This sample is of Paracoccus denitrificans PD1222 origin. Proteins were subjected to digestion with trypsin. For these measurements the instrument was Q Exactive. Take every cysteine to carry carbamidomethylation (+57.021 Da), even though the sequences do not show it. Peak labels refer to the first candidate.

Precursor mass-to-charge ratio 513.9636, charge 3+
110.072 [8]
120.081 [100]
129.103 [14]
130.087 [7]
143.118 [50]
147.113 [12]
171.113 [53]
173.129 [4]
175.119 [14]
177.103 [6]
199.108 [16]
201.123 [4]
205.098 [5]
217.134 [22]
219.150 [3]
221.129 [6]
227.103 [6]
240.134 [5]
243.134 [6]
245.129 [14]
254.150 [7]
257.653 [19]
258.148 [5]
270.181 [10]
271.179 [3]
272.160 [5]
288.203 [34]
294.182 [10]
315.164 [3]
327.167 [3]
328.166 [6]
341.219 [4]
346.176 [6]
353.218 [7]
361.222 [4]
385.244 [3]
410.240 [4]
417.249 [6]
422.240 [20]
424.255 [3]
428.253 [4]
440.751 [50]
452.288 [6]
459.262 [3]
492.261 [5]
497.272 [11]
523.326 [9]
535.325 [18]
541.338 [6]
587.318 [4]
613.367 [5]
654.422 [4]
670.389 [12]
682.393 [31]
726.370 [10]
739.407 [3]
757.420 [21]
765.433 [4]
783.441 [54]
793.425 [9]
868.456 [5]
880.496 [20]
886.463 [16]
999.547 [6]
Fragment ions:
ion	m/z
y1	175.119
y2	288.203
y3	417.249
y4++	257.653
y5	613.367
y6	670.389
y7	757.420
y8	886.463
y9	999.547
b2	171.113
b3	270.181
b4	341.219
b5	428.253
b6	541.338
b7	654.422
y2-NH3	271.179
y4-NH3	497.272
y7-H2O	739.407
y8-H2O	868.456
b5-H2O	410.240
b6-H2O	523.326
a2	143.118
internal VAS-H2O	240.134
internal GVP	254.150
internal VAS	258.148
internal ASL	272.160
internal ASLL	385.244
Matches:
1) AVVASLLESGVPELR (prob. 0.99)
Elemental formula: C68H118N18O22
Theoretical neutral mass: 1538.8668 Da
Mass error: +1.4 ppm
Explained intensity: 39%
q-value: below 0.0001
Precursor neutral mass: 1538.869 Da
Order not fixed by the main ion series: A1-V2
Probably co-isolated: FPTFLGAFK (2+), giving y1 147.113, b2 245.129, y2 294.182, b3 346.176, y4 422.240, y5 535.325, y6 682.393, y7 783.441, y8 880.496